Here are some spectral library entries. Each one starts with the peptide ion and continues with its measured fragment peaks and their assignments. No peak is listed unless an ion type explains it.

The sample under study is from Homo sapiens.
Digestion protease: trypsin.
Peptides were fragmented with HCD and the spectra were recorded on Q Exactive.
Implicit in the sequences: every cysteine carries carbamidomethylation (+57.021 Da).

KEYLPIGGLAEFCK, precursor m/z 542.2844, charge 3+
102.06(38) (immonium E)
120.08(19) (immonium F)
129.10(38) (y1-H2O)
130.09(16) (y1-NH3)
136.08(61) (immonium Y)
143.12(19) (internal IG-CO)
147.11(36) (y1)
171.11(12) (internal IG)
173.09(10) (internal AE-CO)
201.09(15) (internal AE)
228.13(12) (internal IGG)
242.15(22) (internal GLA)
258.14(18) (b2)
307.14(37) (y2)
308.11(9) (internal FC)
316.18(14) (b5²⁺)
454.21(45) (y3)
534.29(100) (b4)
565.24(11) (y4-H2O)
583.25(29) (y4)
631.34(27) (b5)
654.29(69) (y5)
824.39(11) (y7)
858.47(35) (b8)
881.42(66) (y8)
Match confidence: secure, 99%